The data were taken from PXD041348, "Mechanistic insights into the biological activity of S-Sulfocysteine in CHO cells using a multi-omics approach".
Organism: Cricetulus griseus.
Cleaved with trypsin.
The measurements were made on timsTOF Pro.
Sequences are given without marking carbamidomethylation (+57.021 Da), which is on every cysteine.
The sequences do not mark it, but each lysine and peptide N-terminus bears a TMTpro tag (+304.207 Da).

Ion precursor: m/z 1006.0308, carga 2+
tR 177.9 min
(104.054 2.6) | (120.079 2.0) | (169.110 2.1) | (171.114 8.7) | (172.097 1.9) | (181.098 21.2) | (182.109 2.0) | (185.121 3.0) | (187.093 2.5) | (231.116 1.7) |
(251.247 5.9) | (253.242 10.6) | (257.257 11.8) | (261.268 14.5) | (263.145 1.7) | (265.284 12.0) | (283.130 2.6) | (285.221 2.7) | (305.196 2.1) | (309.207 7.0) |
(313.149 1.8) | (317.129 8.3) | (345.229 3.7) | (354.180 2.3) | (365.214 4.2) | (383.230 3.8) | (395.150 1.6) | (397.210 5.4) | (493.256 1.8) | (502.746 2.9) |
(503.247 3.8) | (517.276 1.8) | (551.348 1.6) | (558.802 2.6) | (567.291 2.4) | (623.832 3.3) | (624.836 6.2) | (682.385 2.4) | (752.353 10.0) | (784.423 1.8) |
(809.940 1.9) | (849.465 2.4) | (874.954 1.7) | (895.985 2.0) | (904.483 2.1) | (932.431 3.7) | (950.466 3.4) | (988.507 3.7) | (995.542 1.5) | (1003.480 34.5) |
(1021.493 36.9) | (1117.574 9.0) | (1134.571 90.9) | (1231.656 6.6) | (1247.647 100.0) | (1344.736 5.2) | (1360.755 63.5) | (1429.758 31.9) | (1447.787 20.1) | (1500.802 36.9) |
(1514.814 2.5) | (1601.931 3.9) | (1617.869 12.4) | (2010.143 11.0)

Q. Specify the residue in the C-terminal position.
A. L/I = leucine or isoleucine.

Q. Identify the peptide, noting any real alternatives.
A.
* DM(ox)ANPTALLLSAVMML, probability 99%

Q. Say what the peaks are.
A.
- imm(M), 104.054
- internal AV, 171.114
- internal VM, 231.116
- y2, 263.145
- internal NPT, 313.149
- internal PTAL, 383.230
- y4, 493.256
- b4, 752.353
- b6-H2O, 932.431
- b6, 950.466
- b7-H2O, 1003.480
- b7, 1021.493
- b8-NH3, 1117.574
- b8, 1134.571
- b9, 1247.647
- b10, 1360.755
- b11-H2O, 1429.758
- b11, 1447.787
- b12-H2O, 1500.802
- b13, 1617.869

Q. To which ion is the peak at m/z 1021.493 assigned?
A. Identity of m/z 1021.493: b7 - the first 7 residues (DMANPTA), charge 1+.